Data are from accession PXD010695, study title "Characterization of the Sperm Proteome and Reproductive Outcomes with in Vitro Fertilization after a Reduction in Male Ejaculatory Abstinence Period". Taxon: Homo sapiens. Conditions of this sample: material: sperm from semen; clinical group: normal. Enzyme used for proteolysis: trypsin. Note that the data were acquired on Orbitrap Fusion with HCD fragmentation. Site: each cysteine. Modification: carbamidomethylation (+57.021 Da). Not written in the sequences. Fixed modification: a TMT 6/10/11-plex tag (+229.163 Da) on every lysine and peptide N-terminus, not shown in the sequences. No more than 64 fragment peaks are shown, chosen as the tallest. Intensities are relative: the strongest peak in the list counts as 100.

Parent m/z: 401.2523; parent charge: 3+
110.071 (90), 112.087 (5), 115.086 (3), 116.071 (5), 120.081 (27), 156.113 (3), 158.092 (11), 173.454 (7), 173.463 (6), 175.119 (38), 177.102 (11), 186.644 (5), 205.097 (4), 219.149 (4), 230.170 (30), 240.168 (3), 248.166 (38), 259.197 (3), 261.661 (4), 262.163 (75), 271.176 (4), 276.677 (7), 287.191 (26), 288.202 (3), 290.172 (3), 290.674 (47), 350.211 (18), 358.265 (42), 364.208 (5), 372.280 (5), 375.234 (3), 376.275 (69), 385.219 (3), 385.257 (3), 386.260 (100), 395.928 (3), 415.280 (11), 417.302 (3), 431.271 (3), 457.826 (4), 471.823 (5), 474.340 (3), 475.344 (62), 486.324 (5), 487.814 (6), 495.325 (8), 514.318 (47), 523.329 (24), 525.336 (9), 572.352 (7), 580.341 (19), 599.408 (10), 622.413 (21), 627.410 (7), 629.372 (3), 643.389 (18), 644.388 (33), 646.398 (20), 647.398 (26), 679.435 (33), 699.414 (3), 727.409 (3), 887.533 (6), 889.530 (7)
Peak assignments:
376.275 y1 +K
475.344 y2 +V
622.413 y3 +F
679.435 y4 +G
287.191 b1 +G
386.260 b2 +V
262.163 b3++ +H
580.341 b4 +G
290.674 b4++
727.409 b5 +F
364.208 b5++
259.197 a1
358.265 a2
495.325 a3
699.414 a5
177.102 int(GF-CO)
205.097 int(GF)
110.071 Imm-H
120.081 Imm-F
230.170 whole tag
Candidates:
1) GVHGFVK (confidence 99%)
Mods: only the fixed ones
Molecular formula: C51[13C]8H94N12[15N]2O12
Precursor error: -2.8 ppm
Measured neutral mass: 1200.735 Da
Residues whose order the peaks leave open: none